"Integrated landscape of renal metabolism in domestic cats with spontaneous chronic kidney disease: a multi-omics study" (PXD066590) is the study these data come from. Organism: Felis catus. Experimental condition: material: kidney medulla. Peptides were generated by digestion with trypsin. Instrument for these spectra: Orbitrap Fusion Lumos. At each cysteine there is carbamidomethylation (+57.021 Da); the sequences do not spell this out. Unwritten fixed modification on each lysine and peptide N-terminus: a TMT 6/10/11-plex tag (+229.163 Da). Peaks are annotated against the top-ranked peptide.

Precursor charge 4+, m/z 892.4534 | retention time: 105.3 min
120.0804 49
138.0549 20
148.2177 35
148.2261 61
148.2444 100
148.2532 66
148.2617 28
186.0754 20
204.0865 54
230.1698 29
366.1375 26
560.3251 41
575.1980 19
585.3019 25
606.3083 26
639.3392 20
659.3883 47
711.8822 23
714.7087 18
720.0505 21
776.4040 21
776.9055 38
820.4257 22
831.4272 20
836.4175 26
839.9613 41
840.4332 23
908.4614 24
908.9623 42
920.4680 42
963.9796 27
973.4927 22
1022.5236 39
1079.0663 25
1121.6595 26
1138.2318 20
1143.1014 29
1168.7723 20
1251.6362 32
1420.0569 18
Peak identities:
* 840.4332 = y12²⁺
* 908.9623 = y13²⁺ +H
* 606.3083 = y13³⁺
* 1022.5236 = y15²⁺ +VQ
* 1079.0663 = y16²⁺ +L
* 1143.1014 = y18²⁺ +GA
* 560.3251 = b3 +TQT
* 659.3883 = b4 +V
* 920.4680 = b6 +CT
* 831.4272 = y12-H2O²⁺
* 963.9796 = y14-H2O²⁺
* 120.0804 = imm(F)
* 230.1698 = intact tag
Likeliest peptide: TQTVCTFTNGALVQHQ[+0.9840]EWDGKESTITR (long shot)